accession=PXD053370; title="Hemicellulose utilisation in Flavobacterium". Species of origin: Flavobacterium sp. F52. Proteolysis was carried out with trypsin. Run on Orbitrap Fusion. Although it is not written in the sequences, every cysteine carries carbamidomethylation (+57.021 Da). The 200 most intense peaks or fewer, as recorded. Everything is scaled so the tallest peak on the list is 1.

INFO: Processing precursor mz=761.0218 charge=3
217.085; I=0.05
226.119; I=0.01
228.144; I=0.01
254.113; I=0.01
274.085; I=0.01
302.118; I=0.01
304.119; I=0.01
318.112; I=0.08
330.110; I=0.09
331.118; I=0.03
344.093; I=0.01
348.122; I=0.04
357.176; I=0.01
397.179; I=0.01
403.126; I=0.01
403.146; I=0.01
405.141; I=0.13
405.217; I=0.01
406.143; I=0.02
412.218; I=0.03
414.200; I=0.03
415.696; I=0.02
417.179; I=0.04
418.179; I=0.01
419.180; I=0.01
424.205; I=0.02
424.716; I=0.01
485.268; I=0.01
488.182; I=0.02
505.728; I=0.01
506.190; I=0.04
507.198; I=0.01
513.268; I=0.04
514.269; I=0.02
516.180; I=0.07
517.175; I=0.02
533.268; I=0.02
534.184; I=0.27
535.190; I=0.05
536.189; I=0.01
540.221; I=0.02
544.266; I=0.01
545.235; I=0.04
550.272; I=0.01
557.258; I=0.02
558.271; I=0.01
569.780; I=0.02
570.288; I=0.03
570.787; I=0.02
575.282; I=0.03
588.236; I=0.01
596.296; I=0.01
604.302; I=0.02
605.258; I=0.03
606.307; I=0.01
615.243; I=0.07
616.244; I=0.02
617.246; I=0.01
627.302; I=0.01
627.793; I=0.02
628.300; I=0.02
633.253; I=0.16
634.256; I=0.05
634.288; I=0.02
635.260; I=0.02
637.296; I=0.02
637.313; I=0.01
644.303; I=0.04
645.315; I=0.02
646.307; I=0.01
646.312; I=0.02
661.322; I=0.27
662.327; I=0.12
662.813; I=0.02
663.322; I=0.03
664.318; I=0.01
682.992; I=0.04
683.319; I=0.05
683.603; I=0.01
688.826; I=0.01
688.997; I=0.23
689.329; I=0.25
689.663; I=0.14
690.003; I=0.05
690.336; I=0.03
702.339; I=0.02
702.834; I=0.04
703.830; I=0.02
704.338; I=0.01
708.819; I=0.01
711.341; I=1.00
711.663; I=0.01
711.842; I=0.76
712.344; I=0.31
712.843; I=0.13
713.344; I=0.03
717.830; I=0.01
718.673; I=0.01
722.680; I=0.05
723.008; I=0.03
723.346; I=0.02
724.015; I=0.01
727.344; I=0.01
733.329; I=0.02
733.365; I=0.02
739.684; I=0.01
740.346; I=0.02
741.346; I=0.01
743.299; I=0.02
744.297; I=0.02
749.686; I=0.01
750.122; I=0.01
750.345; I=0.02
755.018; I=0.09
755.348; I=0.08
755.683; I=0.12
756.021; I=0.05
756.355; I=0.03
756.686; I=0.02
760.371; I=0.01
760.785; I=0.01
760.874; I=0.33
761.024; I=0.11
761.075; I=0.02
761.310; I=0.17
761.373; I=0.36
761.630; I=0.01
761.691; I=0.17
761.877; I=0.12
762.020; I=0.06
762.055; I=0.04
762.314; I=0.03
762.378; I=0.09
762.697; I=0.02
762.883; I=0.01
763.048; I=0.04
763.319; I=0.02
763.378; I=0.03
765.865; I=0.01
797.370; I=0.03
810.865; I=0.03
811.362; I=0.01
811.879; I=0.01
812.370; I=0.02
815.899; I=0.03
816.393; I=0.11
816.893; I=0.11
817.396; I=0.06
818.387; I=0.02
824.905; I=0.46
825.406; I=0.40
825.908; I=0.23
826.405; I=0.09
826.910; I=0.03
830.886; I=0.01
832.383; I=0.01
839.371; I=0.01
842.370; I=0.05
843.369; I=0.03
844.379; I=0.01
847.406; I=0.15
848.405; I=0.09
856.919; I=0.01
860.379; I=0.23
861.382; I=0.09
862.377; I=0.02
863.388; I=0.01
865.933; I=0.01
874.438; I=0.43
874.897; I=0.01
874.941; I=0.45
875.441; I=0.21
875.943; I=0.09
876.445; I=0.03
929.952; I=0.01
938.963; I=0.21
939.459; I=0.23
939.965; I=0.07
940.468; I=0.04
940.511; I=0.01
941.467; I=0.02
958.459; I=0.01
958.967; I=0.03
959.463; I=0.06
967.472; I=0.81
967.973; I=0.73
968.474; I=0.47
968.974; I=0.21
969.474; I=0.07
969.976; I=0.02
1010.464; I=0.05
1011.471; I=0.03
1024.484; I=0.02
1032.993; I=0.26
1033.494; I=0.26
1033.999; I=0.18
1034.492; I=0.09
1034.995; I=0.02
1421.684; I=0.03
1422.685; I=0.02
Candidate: DTMGEVQVPADKYWGAQTER [99%]
Mods: none
Elemental formula: C98H149N27O34S
Mass error: -2.0 ppm
Matched intensity: 81%
Backbone bonds with an ion: 16 of 19
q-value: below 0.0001
Protein: Fumarate hydratase class II (fumC, A0ABY0LU02)
Protein positions: 8-27
Order taken from the database: Q7-V8, T18-R20
Fragment assignments: 711.341 -> y12^2, 967.472 -> y17^2, 711.842 -> y12^2 M+1, 967.973 -> y17^2 M+1, 968.474 -> y17^2 M+2, 824.905 -> y14^2, 874.941 -> y15^2 M+1, 874.438 -> y15^2, 825.406 -> y14^2 M+1, 712.344 -> y12^2 M+2, 534.184 -> b5, 661.322 -> y6, 1032.993 -> y18^2, 1033.494 -> y18^2 M+1, 689.329 -> y18^3 M+1, 860.379 -> b8, 688.997 -> y18^3, 939.459 -> y16^2 M+1, 825.908 -> y14^2 M+2, 875.441 -> y15^2 M+2, 938.963 -> y16^2, 968.974 -> y17^2 M+3, 1033.999 -> y18^2 M+2, 633.253 -> b6, 847.406 -> y7, 689.663 -> y18^3 M+2, 712.843 -> y12^2 M+3, 405.141 -> b4, 755.683 -> prec-H2O^3 M+2, 662.327 -> y6 M+1, 816.893 -> y14-NH3^2 M+1, 816.393 -> y14-NH3^2, 761.024 -> prec^3, 330.110 -> b3-H2O, 1034.492 -> y18^2 M+3, 861.382 -> b8 M+1, 826.405 -> y14^2 M+3, 875.943 -> y15^2 M+3, 848.405 -> y7 M+1, 755.018 -> prec-H2O^3, 755.348 -> prec-H2O^3 M+1, 318.112 -> internal-MGE, 516.180 -> b5-H2O, 939.965 -> y16^2 M+2, 615.243 -> b6-H2O, 817.396 -> y14-NH3^2 M+2, 1010.464 -> y8, 535.190 -> b5 M+1, 634.256 -> b6 M+1, 217.085 -> b2, 690.003 -> y18^3 M+3, 842.370 -> b8-H2O, 756.021 -> prec-H2O^3 M+3, 722.680 -> y19^3, 644.303 -> y6-NH3, 417.179 -> internal-MGEV, 348.122 -> b3, 702.834 -> y12-NH3^2, 940.468 -> y16^2 M+3, 506.190 -> a5, 1011.471 -> y8 M+1, 412.218 -> internal-PADK, 605.258 -> a6, 575.282 -> internal-PADKY, 414.200 -> internal-GEVQ, 810.865 -> b14^2, 843.369 -> b8-H2O M+1, 1421.684 -> y12, 815.899 -> y14-H2O^2, 958.967 -> y17-NH3^2, 570.288 -> y9^2 M+1, 723.008 -> y19^3 M+1, 627.793 -> b12-NH3^2, 1024.484 -> y18-NH3^2, 569.780 -> y9^2, 645.315 -> y17^3, 533.268 -> y4, 723.346 -> y19^3 M+2, 1422.685 -> y12 M+1, 662.813 -> y11^2, 628.300 -> b12-NH3^2 M+1, 406.143 -> b4 M+1, 743.299 -> b7-H2O, 424.205 -> y7^2, 616.244 -> b6-H2O M+1, 415.696 -> y7-NH3^2, 570.787 -> y9^2 M+2, 635.260 -> b6 M+2, 744.297 -> b7-H2O M+1, 604.302 -> y5, 702.339 -> y12-H2O^2, 717.830 -> b13^2, 929.952 -> y16-H2O^2, 839.371 -> b15^2, 507.198 -> a5 M+1, 811.362 -> b14^2 M+1, 357.176 -> internal-EVQ, 865.933 -> y15-NH3^2, 958.459 -> y17-H2O^2, 844.379 -> b8-H2O M+2, 405.217 -> y3, 627.302 -> y10^2, 418.179 -> internal-MGEV M+1, 505.728 -> y8^2, 708.819 -> b13-H2O^2, 874.897 -> b16^2, 536.189 -> b5 M+2, 617.246 -> b6-H2O M+2, 832.383 -> a8